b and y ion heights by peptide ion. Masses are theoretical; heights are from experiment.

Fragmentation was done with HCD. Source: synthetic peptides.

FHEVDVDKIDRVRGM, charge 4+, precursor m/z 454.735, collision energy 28
285.135	50	b2
309.679	12	y5++
325.524	12	y8+++
363.866	12	y9+++
396.889	75	y10+++
414.177	17	b3
423.734	38	y7++
435.231	8	y11+++
468.254	12	y12+++
487.782	50	y8++
511.268	33	y13+++
545.295	100	y9++
556.954	79	y14+++
594.830	21	y10++
628.273	46	b5
652.343	38	y11++
701.877	4	y12++
766.398	8	y13++

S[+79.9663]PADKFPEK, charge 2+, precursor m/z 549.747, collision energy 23
147.113	12	y1
265.058	6	b2
276.155	2	y2
336.096	4	b3
373.208	17	y3
382.203	1	y6++
417.721	48	y7++
451.122	7	b4
466.248	100	y8++
520.277	9	y4
579.217	3	b5
648.372	12	y5
726.286	9	b6
763.398	20	y6
834.436	7	y7
952.381	7	b8

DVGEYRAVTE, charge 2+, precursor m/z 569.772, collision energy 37
148.060	31	y1
215.103	30	b2
249.108	37	y2
272.124	9	b3
401.167	2	b4
575.315	8	y5
720.331	10	b6
738.378	44	y6
791.368	11	b7
867.421	8	y7
890.437	8	b8
924.442	100	y8
991.484	2	b9

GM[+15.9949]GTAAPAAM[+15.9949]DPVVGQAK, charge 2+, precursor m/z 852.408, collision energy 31
147.113	2	y1
205.064	13	b2
218.150	7	y2
262.086	5	b3
346.208	2	y3
363.133	6	b4
403.230	27	y4
434.170	7	b5
502.298	17	y5
505.208	13	b6
600.308	44	y12++
601.367	1	y6
602.260	1	b7
635.827	11	y13++
673.297	2	b8
698.420	75	y7
744.334	2	b9
813.446	11	y8
960.482	8	y9
1006.397	1	b11
1031.519	12	y10
1102.556	7	y11
1199.609	100	y12
1270.646	14	y13
1341.683	7	y14
1499.752	2	y16